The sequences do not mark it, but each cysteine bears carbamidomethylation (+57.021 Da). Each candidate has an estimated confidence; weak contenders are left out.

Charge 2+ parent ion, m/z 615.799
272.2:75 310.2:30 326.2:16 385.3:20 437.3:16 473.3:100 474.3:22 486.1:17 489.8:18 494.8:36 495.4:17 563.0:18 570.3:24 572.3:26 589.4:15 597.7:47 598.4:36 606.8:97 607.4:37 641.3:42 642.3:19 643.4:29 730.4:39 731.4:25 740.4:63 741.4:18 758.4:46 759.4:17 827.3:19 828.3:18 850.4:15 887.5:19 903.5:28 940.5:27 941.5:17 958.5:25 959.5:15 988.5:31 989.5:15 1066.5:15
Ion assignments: y2 = 310.2, y4 = 572.3, y5 = 643.4, y6 = 758.4, y7 = 887.5, y8 = 988.5, y8^2 = 494.8, b3-H2O = 326.2, b5-H2O = 570.3, b6-H2O = 641.3, b7-H2O = 740.4, b8-H2O = 903.5, b9-H2O = 1066.5, y3 or b4 = 473.3, precursor-H2O^2 = 606.8, b6-H2O isotope = 642.3, y6 isotope = 759.4, y8 isotope = 989.5
Call: ELTEDAVYYK [99%]
Modifications: none; Calculated monoisotopic mass: 1229.5816 Da; Intensity explained: 54%; Cleavages seen: 6 of 9; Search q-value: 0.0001

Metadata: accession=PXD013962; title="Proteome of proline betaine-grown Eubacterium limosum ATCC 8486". Source organism: Eubacterium limosum. Sample details: strain: ATCC 8486; material: cells; medium: defined medium with 50 mM proline betaine; treatment: growth substrate proline betaine. Proteins were digested with trypsin. Mass spectrometer used: Orbitrap Fusion. Expect fragment mass errors of up to 0.5 m/z.